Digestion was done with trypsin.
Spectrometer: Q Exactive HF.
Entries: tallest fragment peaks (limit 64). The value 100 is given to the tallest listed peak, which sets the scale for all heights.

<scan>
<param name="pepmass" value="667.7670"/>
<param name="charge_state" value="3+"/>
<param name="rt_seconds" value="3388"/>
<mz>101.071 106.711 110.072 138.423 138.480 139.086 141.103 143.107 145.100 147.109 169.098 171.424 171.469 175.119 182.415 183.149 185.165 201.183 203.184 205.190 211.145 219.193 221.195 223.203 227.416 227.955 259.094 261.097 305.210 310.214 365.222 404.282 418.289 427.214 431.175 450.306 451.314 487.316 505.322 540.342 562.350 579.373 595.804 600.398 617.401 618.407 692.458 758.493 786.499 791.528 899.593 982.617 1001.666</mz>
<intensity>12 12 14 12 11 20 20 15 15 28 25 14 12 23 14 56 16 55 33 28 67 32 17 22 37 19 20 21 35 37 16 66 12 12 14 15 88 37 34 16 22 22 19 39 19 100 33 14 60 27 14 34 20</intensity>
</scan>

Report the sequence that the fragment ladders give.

A neutral mass of 2000.279 Da follows from the precursor at m/z 667.7670 with charge 3+.

We read the y series from the C-terminus, starting from water plus a proton (19.018):
y1 451.314: +432.296 = K(+304.21)
y2 579.373: +128.059 = Q
y3 692.458: +113.085 = L/I
y4 791.528: +99.070 = V
y6 1001.666: +210.138 = a gap (could be L/I + P, in either order)
Subtract the last y ion from the whole peptide (MH+): 999.62 = a stretch of undetermined residues

From the N-terminus, the b series, with one proton (1.007) as its origin:
b1 404.282: +403.275 = V with the terminal +304.21
b2 505.322: +101.040 = T
b3 618.407: +113.085 = L/I
b5 786.499: +168.092 = a gap (could be A + P, in either order)
b6 899.593: +113.094 = L/I

Joining the ladders at b 899.593 and y 1001.666: 101.03 = T

Result: (itraq8)-VTL<gap 168.092>LT<gap 210.138>VLQK(itraq8), incomplete where a mass is shown. Each L may be isoleucine.

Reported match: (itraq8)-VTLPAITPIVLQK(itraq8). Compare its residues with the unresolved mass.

- PA: calculated 168.090, observed 168.092
- PI: calculated 210.137, observed 210.138
The peptide's calculated mass is 2000.286 Da.

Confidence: 99%
Interpreted peaks: 451.314: y1, 579.373: y2, 692.458: y3, 791.528: y4, 1001.666: y6, 404.282: b1, 505.322: b2, 618.407: b3, 786.499: b5, 899.593: b6, 562.350: y2-NH3, 487.316: b2-H2O, 600.398: b3-H2O, 982.617: b7-H2O, 141.103: internal PA-CO, 169.098: internal PA, 183.149: internal LP-CO, 211.145: internal LP, 310.214: internal PIV, 101.071: Q immonium, 305.210: intact tag